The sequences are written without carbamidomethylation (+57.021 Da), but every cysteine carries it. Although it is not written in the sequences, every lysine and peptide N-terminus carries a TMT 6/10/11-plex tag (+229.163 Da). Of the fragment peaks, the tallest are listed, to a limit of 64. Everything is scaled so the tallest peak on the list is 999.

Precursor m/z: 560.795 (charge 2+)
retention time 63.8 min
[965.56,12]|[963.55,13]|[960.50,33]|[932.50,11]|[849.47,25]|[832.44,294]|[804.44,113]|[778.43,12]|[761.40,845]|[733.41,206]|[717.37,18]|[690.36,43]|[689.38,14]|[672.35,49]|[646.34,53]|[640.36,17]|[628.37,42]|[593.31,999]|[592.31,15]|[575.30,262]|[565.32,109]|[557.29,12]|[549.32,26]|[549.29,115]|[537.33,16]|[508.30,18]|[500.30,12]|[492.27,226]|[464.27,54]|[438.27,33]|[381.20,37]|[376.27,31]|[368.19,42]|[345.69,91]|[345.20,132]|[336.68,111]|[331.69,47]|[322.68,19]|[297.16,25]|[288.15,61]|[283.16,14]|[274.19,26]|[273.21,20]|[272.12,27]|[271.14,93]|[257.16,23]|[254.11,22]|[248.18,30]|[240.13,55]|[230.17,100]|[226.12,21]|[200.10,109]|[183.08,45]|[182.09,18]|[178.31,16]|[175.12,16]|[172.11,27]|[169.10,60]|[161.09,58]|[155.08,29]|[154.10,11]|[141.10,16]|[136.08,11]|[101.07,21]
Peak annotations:
immonium Q: 101.07
int PA-CO: 141.10
y2: 161.09
int PA: 169.10
int AQ-CO: 172.11
int AQ: 200.10
intact tag: 230.17
int PAA: 240.13
y3-H2O: 271.14
y3-NH3: 272.12
b1: 345.20
int PAAQ: 368.19
a2: 464.27
b2: 492.27
a3: 565.32
b3-H2O: 575.30
b3: 593.31
b4-H2O: 672.35
b4: 690.36
a5: 733.41
b5: 761.40
a6: 804.44
b6: 832.44
a7: 932.50
b7: 960.50
Peptide call: DFTPAAQAA (99%)
Modifications: only the fixed ones
Elemental formula: C47[13C]4H78N11[15N]O16
Precursor neutral mass: 1119.575 Da
Order taken from the database: none

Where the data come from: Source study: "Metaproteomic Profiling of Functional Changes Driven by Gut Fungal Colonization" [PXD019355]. Source species: Mus musculus. Experimental condition: material: jejunal tissue. Proteolysis: trypsin. Peptides were fragmented with HCD and the spectra were recorded on Orbitrap Fusion Lumos.